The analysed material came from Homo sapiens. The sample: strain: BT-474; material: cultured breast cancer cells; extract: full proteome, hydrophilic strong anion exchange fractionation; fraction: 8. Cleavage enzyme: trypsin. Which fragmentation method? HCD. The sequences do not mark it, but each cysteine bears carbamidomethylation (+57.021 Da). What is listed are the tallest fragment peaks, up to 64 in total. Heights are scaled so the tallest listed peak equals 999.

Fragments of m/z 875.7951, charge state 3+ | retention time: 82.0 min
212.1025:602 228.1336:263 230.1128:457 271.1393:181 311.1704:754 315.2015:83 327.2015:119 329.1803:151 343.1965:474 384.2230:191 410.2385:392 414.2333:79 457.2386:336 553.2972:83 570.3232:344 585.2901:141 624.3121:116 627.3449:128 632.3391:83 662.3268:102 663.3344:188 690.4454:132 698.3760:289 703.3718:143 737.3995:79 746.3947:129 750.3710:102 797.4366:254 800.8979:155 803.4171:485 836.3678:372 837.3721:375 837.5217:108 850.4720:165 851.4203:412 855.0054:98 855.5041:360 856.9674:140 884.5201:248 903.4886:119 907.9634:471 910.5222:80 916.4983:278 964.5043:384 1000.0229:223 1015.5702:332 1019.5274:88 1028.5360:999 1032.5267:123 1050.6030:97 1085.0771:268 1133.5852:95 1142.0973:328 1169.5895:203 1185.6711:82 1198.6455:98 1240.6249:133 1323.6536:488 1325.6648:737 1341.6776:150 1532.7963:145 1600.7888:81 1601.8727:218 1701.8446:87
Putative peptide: (+43.01)-SVLNLGALLTTSATAHETVATGEGLR, 0.99
Modifications: carbamylation on the N-terminus
Calculated mass: 2624.3770 Da
Error: -5.1 ppm
Share of listed intensity explained: 56%
Cleavages seen: 17 of 25
Protein: Tripartite motif-containing protein 3 (TRIM3, O75382)
Protein positions: 308-333
Order not fixed by the main ion series: S1-V2, S12-A13, T18-V19, T21-R26
Labelled peaks:
212.1025 602 b2-H2O+
228.1336 263 int. LN
230.1128 457 b2+
271.1393 181 ?
311.1704 754 ?
315.2015 83 a3+
327.2015 119 int. VLN
329.1803 151 int. VATG
343.1965 474 b3+
384.2230 191 ?
410.2385 392 ?
414.2333 79 ?
457.2386 336 b4+
553.2972 83 b5-NH3+
570.3232 344 b5+
585.2901 141 ?
624.3121 116 ?
627.3449 128 b6+
632.3391 83 y6+
662.3268 102 ?
663.3344 188 ?
690.4454 132 ?
698.3760 289 b7+
703.3718 143 y7+
737.3995 79 ?
746.3947 129 ?
750.3710 102 y15++
797.4366 254 b16++
800.8979 155 y16++
803.4171 485 ?
836.3678 372 ?
837.3721 375 ?
837.5217 108 ?
850.4720 165 ?
851.4203 412 y17++
855.0054 98 ?
855.5041 360 ?
856.9674 140 ?
884.5201 248 ?
903.4886 119 y9+
907.9634 471 y18++
910.5222 80 ?
916.4983 278 ?
964.5043 384 y19++
1000.0229 223 y20++
1015.5702 332 ?
1019.5274 88 y21-H2O++
1028.5360 999 y21++
1032.5267 123 y10+
1050.6030 97 ?
1085.0771 268 y22++
1133.5852 95 y23-NH3++
1142.0973 328 y23++
1169.5895 203 y11+
1185.6711 82 ?
1198.6455 98 y24++
1240.6249 133 y12+
1323.6536 488 y13-H2O+
1325.6648 737 ?
1341.6776 150 y13+
1532.7963 145 ?
1600.7888 81 y16+
1601.8727 218 ?
1701.8446 87 y17+